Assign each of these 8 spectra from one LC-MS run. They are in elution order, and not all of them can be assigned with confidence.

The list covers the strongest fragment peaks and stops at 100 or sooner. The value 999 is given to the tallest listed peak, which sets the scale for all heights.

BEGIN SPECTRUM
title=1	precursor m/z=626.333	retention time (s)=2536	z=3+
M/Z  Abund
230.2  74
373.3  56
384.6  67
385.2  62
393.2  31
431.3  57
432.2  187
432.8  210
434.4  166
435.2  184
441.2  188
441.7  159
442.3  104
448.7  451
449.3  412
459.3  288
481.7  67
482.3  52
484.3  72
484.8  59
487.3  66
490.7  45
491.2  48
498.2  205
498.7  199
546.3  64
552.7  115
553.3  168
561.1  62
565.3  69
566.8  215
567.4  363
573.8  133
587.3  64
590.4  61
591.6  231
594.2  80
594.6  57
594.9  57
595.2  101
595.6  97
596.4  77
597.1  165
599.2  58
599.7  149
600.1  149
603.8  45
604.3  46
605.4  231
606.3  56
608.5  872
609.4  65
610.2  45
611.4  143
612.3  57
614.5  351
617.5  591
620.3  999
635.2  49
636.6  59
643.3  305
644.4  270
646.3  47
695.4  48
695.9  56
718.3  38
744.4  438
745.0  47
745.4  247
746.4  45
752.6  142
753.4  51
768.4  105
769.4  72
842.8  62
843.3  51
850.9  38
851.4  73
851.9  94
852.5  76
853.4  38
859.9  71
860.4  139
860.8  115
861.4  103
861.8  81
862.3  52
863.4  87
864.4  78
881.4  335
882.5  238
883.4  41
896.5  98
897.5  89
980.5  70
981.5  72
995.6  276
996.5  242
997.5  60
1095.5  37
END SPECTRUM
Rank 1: (+304.21)-HYYQVHTGVNPTR picked at isotope +1
Posterior probability: 99%
Formula: C78[13C]7H127N23[15N]2O23
Theoretical neutral mass: 1874.9712 Da
Explained intensity: 44%
Bond coverage: 9 of 12
Peak identities:
- 373.3: y3
- 487.3: y4
- 643.3: y6
- 744.4: y7
- 881.4: y8
- 441.2: y8²⁺
- 980.5: y9
- 605.4: b2
- 768.4: b3
- 896.5: b4
- 448.7: b4²⁺
- 995.6: b5
- 498.2: b5²⁺
- 566.8: b6²⁺
- 617.5: b7²⁺
- 695.4: b9²⁺
- 752.6: b10²⁺
- 851.9: b12²⁺
- 863.4: y8-H2O
- 587.3: b2-H2O
- 608.5: b7-H2O²⁺
- 620.3: p-H2O³⁺
- 606.3: b2+i
- 882.5: y8+i

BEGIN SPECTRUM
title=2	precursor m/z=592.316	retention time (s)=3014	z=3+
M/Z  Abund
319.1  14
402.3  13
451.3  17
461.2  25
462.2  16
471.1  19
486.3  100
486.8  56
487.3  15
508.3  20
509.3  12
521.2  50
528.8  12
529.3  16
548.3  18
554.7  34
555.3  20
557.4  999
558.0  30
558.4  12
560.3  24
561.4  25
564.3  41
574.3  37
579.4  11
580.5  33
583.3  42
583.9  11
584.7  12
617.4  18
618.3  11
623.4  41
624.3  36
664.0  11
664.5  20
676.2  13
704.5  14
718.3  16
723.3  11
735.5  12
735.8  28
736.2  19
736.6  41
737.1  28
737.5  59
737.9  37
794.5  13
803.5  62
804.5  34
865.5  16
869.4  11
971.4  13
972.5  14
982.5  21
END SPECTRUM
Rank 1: (+304.21)-VVNGEPGVTPDTER picked at isotope +1
Posterior probability: 40%
Competing matches: anything else, probability 60%
Peak identities:
- 486.3: y9²⁺
- 803.5: b5
- 735.8: b12²⁺
- 804.5: b5+i

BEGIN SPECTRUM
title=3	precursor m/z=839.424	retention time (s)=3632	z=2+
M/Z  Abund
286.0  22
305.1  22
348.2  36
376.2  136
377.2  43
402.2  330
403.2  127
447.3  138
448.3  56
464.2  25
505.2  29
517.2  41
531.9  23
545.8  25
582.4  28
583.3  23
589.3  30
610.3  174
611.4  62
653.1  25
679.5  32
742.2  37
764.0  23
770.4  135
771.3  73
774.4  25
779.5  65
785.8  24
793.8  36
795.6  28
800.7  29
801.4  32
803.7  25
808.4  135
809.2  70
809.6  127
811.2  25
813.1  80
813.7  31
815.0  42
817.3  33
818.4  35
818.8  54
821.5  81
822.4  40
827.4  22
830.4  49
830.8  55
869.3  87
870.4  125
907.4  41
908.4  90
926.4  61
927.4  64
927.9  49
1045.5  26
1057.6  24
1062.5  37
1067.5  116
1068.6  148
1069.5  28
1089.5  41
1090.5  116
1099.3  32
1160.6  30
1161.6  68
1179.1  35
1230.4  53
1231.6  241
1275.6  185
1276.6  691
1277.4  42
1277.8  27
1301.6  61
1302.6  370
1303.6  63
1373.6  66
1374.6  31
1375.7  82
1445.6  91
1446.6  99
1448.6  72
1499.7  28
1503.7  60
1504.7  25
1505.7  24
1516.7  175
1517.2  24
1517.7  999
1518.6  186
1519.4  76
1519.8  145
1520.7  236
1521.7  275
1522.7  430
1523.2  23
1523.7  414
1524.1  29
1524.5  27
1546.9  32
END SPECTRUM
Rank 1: (+304.21)-AAYC(+57.02)VGYADVAGR picked at isotope +1
Posterior probability: 99%
Formula: C67[13C]7H114N18[15N]2O22S
Theoretical neutral mass: 1675.8313 Da
Explained intensity: 26%
Bond coverage: 10 of 12
Peak identities:
- 402.2: y4
- 517.2: y5
- 808.4: y8
- 907.4: y9
- 1067.5: y10
- 1301.6: y12
- 376.2: b1
- 447.3: b2
- 610.3: b3
- 770.4: b4
- 869.3: b5
- 926.4: b6
- 1089.5: b7
- 1160.6: b8
- 1275.6: b9
- 1445.6: b11
- 908.4: b6-H2O
- 348.2: a1
- 582.4: a3
- 377.2: b1+i
- 403.2: y4+i
- 448.3: b2+i
- 611.4: b3+i
- 771.3: b4+i
- 809.2: y8+i
- 1446.6: b11+i

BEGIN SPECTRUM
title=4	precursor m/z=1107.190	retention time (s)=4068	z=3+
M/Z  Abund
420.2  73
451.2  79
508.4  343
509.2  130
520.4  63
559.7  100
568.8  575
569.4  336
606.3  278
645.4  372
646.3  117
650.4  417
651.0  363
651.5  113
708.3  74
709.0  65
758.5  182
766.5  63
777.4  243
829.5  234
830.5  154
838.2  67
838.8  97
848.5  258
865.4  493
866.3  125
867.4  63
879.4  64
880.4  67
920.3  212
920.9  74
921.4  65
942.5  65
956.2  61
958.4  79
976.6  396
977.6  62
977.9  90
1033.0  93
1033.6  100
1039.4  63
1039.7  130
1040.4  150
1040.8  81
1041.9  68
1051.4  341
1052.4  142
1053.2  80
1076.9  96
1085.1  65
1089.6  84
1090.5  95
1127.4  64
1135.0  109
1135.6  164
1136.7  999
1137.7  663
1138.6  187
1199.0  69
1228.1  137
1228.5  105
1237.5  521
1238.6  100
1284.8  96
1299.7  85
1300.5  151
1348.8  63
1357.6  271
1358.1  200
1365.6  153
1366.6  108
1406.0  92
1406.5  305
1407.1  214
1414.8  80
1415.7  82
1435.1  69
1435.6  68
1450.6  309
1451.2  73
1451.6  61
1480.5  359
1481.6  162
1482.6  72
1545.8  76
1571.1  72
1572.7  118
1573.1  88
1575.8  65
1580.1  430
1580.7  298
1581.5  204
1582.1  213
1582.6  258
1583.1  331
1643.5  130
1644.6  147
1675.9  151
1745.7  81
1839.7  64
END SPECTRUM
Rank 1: (+304.21)-DADC(+57.02)VGEGEQ(+0.98)DYTC(+57.02)DYPPIALHGK(+304.21)
Posterior probability: 65%
Competing matches: (+304.21)-DADC(+57.02)VGEGEQDYTC(+57.02)DYPPIALHGK(+304.21) picked at isotope +1, probability 25%
Peak identities, assuming the first:
- 451.2: y1
- 508.4: y2
- 645.4: y3
- 758.5: y4
- 829.5: y5
- 942.5: y6
- 1039.7: y7
- 520.4: y7²⁺
- 1136.7: y8
- 568.8: y8²⁺
- 1299.7: y9
- 650.4: y9²⁺
- 1414.8: y10
- 1675.9: y12
- 838.8: y12²⁺
- 920.3: y13²⁺
- 977.9: y14²⁺
- 1135.0: y17²⁺
- 1228.1: y19²⁺
- 1357.6: y21²⁺
- 1450.6: y23²⁺
- 420.2: b1
- 606.3: b3
- 766.5: b4
- 865.4: b5
- 1051.4: b7
- 1237.5: b9
- 1644.6: b12
- 1745.7: b13
- 1406.5: b22²⁺
- 1435.1: b23²⁺
- 1033.0: y15-H2O²⁺
- 1090.5: b8-H2O
- 509.2: y2+i
- 646.3: y3+i
- 830.5: y5+i
- 866.3: b5+i
- 1052.4: b7+i
- 1137.7: y8+i
- 1238.6: b9+i

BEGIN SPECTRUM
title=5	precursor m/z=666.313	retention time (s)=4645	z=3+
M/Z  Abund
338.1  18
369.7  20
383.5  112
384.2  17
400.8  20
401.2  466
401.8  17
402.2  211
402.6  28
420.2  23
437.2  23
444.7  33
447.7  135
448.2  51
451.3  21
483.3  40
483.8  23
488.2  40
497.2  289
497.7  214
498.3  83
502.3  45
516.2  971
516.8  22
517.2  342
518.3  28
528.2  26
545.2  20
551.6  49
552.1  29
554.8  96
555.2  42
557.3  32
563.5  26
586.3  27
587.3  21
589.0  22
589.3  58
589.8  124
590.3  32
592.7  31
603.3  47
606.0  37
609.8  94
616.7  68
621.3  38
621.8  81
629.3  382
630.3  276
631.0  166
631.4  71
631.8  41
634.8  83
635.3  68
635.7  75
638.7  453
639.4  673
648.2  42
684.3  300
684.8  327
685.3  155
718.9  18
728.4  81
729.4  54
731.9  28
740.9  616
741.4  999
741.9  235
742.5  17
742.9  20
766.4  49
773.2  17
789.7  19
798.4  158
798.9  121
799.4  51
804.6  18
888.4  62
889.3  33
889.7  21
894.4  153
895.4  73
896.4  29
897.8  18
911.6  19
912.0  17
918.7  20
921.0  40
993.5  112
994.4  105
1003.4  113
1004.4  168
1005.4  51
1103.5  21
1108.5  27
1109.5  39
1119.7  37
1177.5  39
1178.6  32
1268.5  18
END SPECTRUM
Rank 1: (+304.21)-DWC(+57.02)QVDC(+57.02)VLDPER picked at isotope +1
Posterior probability: 99%
Formula: C78[13C]7H131N21[15N]2O28S2
Theoretical neutral mass: 1994.9151 Da
Explained intensity: 39%
Bond coverage: 9 of 12
Peak identities:
- 401.2: y3
- 516.2: y4
- 629.3: y5
- 728.4: y6
- 888.4: y7
- 444.7: y7²⁺
- 1003.4: y8
- 502.3: y8²⁺
- 420.2: b1
- 766.4: b3
- 894.4: b4
- 447.7: b4²⁺
- 993.5: b5
- 497.2: b5²⁺
- 1108.5: b6
- 554.8: b6²⁺
- 1268.5: b7
- 634.8: b7²⁺
- 684.3: b8²⁺
- 740.9: b9²⁺
- 798.4: b10²⁺
- 889.3: y7+i
- 895.4: b4+i

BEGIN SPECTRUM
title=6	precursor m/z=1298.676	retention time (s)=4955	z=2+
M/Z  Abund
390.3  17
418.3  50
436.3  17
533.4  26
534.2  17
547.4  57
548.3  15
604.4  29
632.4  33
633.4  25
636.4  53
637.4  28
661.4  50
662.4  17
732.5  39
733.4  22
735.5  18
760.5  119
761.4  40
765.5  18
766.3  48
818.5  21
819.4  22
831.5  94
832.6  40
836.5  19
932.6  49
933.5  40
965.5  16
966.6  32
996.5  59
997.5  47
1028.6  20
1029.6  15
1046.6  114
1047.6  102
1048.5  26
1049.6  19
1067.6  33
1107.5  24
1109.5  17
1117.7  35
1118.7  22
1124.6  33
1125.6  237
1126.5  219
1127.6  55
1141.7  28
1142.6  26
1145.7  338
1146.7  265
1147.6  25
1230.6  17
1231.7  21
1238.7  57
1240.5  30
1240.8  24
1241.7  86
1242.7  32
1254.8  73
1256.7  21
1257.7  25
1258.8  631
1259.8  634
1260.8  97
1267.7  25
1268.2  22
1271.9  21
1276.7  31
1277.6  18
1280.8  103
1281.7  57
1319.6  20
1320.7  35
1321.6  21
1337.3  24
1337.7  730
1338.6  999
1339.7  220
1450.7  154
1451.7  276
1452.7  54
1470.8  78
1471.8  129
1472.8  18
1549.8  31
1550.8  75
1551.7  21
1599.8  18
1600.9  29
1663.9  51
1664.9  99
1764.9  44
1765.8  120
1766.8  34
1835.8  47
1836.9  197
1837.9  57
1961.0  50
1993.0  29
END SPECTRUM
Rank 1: (+304.21)-IEGGVATNVIPDEC(+57.02)TVTVNFR picked at isotope +1
Posterior probability: 99%
Formula: C106[13C]7H184N28[15N]2O37S
Theoretical neutral mass: 2594.3335 Da
Explained intensity: 46%
Bond coverage: 16 of 20
Peak identities:
- 436.3: y3
- 636.4: y5
- 735.5: y6
- 836.5: y7
- 996.5: y8
- 1125.6: y9
- 1337.7: y11
- 1450.7: y12
- 1549.8: y13
- 1663.9: y14
- 1764.9: y15
- 1835.8: y16
- 418.3: b1
- 547.4: b2
- 604.4: b3
- 661.4: b4
- 760.5: b5
- 831.5: b6
- 932.6: b7
- 1046.6: b8
- 1145.7: b9
- 1258.8: b10
- 1470.8: b12
- 1599.8: b13
- 818.5: y7-H2O
- 819.4: y7-NH3
- 1107.5: y9-H2O
- 1319.6: y11-H2O
- 1320.7: y11-NH3
- 1028.6: b8-H2O
- 1240.8: b10-H2O
- 1241.7: b10-NH3
- 390.3: a1
- 732.5: a5
- 1117.7: a9
- 548.3: b2+i
- 637.4: y5+i
- 662.4: b4+i
- 761.4: b5+i
- 997.5: y8+i
- 1146.7: b9+i
- 1242.7: b10-NH3+i
- 1321.6: y11-NH3+i

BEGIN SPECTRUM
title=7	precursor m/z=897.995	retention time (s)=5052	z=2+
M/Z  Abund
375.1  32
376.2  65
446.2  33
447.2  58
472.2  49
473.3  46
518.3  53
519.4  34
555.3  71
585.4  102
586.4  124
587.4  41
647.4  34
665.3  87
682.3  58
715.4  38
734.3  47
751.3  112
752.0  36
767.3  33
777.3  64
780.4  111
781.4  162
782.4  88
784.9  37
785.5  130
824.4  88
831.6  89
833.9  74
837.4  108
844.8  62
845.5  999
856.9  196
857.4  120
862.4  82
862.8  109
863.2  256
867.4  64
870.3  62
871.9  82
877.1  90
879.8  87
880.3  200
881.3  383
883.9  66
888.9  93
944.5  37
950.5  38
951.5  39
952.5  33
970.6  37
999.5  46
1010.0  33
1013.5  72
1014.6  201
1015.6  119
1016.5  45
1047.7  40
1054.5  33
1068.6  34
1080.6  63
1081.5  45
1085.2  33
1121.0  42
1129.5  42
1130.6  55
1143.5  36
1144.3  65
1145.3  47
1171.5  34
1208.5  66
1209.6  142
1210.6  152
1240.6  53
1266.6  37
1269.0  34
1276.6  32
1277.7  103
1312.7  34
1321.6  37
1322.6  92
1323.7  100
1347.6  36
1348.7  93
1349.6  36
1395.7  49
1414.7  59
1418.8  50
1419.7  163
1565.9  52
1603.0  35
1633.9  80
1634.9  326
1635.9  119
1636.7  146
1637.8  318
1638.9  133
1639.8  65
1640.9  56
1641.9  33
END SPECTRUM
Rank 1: (+304.21)-AAAFDAVEEIPSIR picked at isotope +2
Posterior probability: 75%
Competing matches: anything else, probability 25%
Peak identities:
- 375.1: y3
- 472.2: y4
- 585.4: y5
- 1013.5: y9
- 376.2: b1
- 447.2: b2
- 518.3: b3
- 665.3: b4
- 780.4: b5
- 950.5: b7
- 1208.5: b9
- 1321.6: b10
- 1418.8: b11
- 647.4: b4-H2O

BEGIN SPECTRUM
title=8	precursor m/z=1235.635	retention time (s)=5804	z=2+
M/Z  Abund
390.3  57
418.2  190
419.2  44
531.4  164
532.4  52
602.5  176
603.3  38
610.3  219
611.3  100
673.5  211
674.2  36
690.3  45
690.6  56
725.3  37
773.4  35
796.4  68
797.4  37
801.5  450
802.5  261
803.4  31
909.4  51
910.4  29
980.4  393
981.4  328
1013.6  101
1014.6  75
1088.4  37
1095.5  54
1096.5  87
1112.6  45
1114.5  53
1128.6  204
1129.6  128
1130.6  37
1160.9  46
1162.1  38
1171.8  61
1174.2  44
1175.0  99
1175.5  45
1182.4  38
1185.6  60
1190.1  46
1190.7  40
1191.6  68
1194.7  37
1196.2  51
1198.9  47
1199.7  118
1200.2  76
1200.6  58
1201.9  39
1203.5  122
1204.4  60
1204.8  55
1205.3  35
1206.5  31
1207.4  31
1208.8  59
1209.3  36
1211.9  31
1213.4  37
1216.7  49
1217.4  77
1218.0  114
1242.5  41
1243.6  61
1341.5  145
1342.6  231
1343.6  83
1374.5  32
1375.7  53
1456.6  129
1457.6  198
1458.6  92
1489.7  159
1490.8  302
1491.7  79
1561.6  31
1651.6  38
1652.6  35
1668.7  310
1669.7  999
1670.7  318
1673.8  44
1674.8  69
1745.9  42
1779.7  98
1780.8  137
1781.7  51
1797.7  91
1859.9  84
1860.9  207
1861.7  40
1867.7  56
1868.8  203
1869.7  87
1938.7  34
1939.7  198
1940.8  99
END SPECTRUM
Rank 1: (+304.21)-IIAAQPDDVFDALADYNGTR picked at isotope +1
Posterior probability: 60%
Competing matches: (+304.21)-IIAAQ(+0.98)PDDVFDALADYNGTR, probability 40%
Peak identities, assuming the first:
- 610.3: y5
- 725.3: y6
- 796.4: y7
- 909.4: y8
- 980.4: y9
- 1095.5: y10
- 1242.5: y11
- 1341.5: y12
- 1456.6: y13
- 1668.7: y15
- 1867.7: y17
- 418.2: b1
- 531.4: b2
- 602.5: b3
- 673.5: b4
- 801.5: b5
- 1013.6: b7
- 1128.6: b8
- 1489.7: b11
- 1673.8: b13
- 1859.9: b15
- 1651.6: y15-NH3
- 1779.7: y16-NH3
- 390.3: a1
- 773.4: a5
- 1199.7: a9
- 419.2: b1+i
- 532.4: b2+i
- 603.3: b3+i
- 611.3: y5+i
- 797.4: y7+i
- 802.5: b5+i
- 910.4: y8+i
- 1014.6: b7+i
- 1129.6: b8+i
- 1652.6: y15-NH3+i

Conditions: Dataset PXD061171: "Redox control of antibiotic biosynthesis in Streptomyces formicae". The sample originates from Streptomyces formicae. The protein sample was treated with trypsin for digestion. Fragment spectra were generated by CID and measured on Orbitrap Eclipse. The fragment scans are low resolution (about ±0.5 m/z).